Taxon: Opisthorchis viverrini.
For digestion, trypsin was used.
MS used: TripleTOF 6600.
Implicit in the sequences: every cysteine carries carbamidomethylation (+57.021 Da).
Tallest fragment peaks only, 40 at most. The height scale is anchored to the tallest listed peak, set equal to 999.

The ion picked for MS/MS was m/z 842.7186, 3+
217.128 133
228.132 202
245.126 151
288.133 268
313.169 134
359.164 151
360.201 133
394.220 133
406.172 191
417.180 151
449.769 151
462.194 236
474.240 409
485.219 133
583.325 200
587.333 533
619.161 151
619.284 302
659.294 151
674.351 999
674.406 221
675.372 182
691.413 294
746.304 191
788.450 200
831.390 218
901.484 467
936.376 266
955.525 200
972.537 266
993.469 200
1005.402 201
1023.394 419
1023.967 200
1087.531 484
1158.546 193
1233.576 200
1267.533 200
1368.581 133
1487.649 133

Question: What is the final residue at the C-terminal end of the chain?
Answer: Arginine, written R.

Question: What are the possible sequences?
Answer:
  GGAFESNTGDSPFTADANLSINQGR: confident, 99%

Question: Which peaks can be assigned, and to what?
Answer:
360.201 y3 +QGR
474.240 y4 +N
587.333 y5 +I
674.351 y6 +S
394.220 y7++ +L
901.484 y8 +N
972.537 y9 +A
1087.531 y10 +D
1158.546 y11 +A
462.194 b5
936.376 b10
1023.394 b11 +S
1267.533 b13 +PF
1368.581 b14 +T
955.525 y9-NH3
1023.967 y20-H2O++
746.304 b8-H2O
1005.402 b11-H2O
228.132 internal NL
245.126 internal PF

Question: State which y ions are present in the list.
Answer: y3, y4, y5, y6, y7, y8, y9, y10 and y11.

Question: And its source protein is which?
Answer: Dynamin family protein (T265_04985, A0A075AFT5), residues 425 to 449.